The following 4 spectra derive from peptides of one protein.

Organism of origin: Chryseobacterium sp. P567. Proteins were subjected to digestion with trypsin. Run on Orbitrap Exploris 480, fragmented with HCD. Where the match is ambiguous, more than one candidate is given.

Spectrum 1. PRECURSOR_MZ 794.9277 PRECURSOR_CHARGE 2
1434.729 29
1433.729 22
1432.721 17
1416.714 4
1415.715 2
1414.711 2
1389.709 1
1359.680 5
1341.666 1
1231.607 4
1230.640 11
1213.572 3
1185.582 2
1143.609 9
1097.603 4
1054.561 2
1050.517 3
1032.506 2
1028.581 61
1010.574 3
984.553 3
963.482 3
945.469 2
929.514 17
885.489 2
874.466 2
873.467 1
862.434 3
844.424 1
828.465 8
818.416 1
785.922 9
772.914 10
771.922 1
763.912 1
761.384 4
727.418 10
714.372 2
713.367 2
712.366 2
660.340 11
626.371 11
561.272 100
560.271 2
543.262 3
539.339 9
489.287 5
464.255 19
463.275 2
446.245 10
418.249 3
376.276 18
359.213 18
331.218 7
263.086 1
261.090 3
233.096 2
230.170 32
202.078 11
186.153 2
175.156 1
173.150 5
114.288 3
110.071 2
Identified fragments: [(376.276, "y1"), (539.339, "y2"), (626.371, "y3"), (727.418, "y4"), (828.465, "y5"), (929.514, "y6"), (1028.581, "y7"), (1143.609, "y8"), (1230.640, "y9"), (359.213, "b1"), (446.245, "b2"), (561.272, "b3"), (660.340, "b4"), (761.384, "b5"), (862.434, "b6"), (963.482, "b7"), (1050.517, "b8"), (1213.572, "b9"), (1010.574, "y7-18"), (543.262, "b3-18"), (844.424, "b6-18"), (945.469, "b7-18"), (1032.506, "b8-18"), (331.218, "a1"), (418.249, "a2"), (1185.582, "a9"), (785.922, "precursor-18^2"), (230.170, "tag ion")]
Candidate: [TMT6plex]-ESN[Deamidated]VTTTSYK[TMT6plex], probability 99%

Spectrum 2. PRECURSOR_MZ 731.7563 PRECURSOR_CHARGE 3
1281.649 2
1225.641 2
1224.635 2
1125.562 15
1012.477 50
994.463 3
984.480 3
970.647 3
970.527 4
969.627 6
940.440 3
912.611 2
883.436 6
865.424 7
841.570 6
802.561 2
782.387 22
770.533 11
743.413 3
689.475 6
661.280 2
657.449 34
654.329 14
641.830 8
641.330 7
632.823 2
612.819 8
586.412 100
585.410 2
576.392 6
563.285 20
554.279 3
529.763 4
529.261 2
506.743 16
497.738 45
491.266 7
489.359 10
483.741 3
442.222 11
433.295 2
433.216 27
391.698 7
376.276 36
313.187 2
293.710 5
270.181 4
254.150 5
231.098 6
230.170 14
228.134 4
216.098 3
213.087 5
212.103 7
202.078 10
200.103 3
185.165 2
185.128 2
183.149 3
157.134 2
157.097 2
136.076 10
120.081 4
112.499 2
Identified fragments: [(376.276, "y1"), (489.359, "y2"), (586.412, "y3"), (293.710, "y3^2"), (657.449, "y4"), (770.533, "y5"), (841.570, "y6"), (912.611, "y7"), (969.627, "y8"), (491.266, "b3"), (654.329, "b4"), (782.387, "b5"), (883.436, "b6"), (1012.477, "b7"), (1125.562, "b8"), (1224.635, "b9"), (1281.649, "b10"), (865.424, "b6-18"), (994.463, "b7-18"), (984.480, "a7"), (157.097, "int(VG)"), (157.134, "int(AL-28)"), (185.128, "int(AL)"), (200.103, "int(GAA)"), (213.087, "int(TE-18)"), (228.134, "int(VGA)"), (231.098, "int(TE)"), (270.181, "int(IVG)"), (313.187, "int(GAAL)"), (136.076, "Y immonium"), (230.170, "tag ion"), (1225.641, "b9 M+1")]
Candidate: [TMT6plex]-SSSYQTEIVGAALAPLK[TMT6plex], probability 99%

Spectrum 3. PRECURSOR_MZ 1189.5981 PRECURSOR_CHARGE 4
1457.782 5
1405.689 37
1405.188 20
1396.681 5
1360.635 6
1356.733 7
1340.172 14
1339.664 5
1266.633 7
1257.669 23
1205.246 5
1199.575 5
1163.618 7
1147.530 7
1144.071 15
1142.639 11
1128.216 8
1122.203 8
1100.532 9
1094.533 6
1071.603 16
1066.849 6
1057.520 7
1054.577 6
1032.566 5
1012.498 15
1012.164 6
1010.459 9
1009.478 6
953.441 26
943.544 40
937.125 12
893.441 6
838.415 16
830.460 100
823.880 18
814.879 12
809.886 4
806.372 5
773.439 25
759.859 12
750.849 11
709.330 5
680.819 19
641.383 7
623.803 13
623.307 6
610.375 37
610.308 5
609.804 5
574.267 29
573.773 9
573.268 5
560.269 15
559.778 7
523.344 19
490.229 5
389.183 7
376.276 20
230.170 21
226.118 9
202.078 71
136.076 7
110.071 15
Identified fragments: [(376.276, "y1"), (523.344, "y2"), (610.375, "y3"), (773.439, "y4"), (830.460, "y5"), (943.544, "y6"), (1071.603, "y7"), (1142.639, "y8"), (1257.669, "y9"), (1356.733, "y10"), (1457.782, "y11"), (838.415, "b5"), (953.441, "b6"), (1010.459, "b7"), (1147.530, "b8"), (574.267, "b8^2"), (623.803, "b9^2"), (1360.635, "b10"), (680.819, "b10^2"), (709.330, "b11^2"), (759.859, "b12^2"), (823.880, "b13^2"), (1144.071, "b17^2"), (1339.664, "b20^2"), (893.441, "b20^3"), (1405.188, "b21^2"), (937.125, "b21^3"), (1012.164, "b23^3"), (1205.246, "b28^3"), (1054.577, "y7-17"), (750.849, "b12-18^2"), (814.879, "b13-18^2"), (1396.681, "b21-17^2"), (226.118, "int(QP)"), (389.183, "int(PQY)"), (490.229, "int(PQYT)"), (641.383, "int(PGEK[TMT6plex])"), (110.071, "H immonium"), (136.076, "Y immonium"), (230.170, "tag ion"), (1012.498, "b23^3 M+1"), (1340.172, "b20^2 M+1"), (1405.689, "b21^2 M+1")]
Candidate: [TMT6plex]-YTNTEN[Deamidated]GHVNGTQPGEK[TMT6plex]PFFMPQYTTVDAQIGYSFK[TMT6plex], probability 98%

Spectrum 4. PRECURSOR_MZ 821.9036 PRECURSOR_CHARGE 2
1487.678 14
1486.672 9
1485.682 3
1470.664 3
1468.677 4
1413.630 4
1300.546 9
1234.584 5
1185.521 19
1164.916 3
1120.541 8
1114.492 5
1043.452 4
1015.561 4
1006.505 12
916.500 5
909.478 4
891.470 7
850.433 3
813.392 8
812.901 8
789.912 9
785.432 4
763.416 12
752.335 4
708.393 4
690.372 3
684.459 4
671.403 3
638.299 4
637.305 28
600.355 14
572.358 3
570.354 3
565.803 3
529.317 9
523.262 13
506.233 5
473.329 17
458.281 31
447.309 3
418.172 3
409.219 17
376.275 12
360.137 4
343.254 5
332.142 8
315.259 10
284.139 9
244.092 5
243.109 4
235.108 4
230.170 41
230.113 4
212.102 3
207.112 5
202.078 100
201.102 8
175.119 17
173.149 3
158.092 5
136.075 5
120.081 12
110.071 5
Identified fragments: [(175.119, "y1"), (409.219, "y3"), (523.262, "y4"), (637.305, "y5"), (752.335, "y6"), (1043.452, "y8"), (1114.492, "y9"), (1185.521, "y10"), (1300.546, "y11"), (343.254, "b1"), (458.281, "b2"), (529.317, "b3"), (600.355, "b4"), (763.416, "b5"), (891.470, "b6"), (1006.505, "b7"), (1120.541, "b8"), (1234.584, "b9"), (1468.677, "b11"), (158.092, "y1-17"), (506.233, "y4-17"), (315.259, "a1"), (572.358, "a4"), (812.901, "precursor-18^2"), (813.392, "precursor-17^2"), (207.112, "int(AY-28)"), (235.108, "int(AY)"), (244.092, "int(QN[Deamidated])"), (120.081, "F immonium"), (136.075, "Y immonium"), (230.170, "tag ion")]
Candidate: [TMT6plex]-LN[Deamidated]AAYQN[Deamidated]NNSFR, probability 95%

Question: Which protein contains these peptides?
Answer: TonB-dependent siderophore receptor (EU348_12360, A0A411DNI3, Chryseobacterium indologenes).

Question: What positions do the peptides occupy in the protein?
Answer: LNAAYQNNNSFR (209-220), SSSYQTEIVGAALAPLK (315-331), ESNVTTTSYK (381-390), YTNTENGHVNGTQPGEKPFFMPQYTTVDAQIGYSFK (645-680).

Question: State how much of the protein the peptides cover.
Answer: In residues: 75 of 723, or 10%.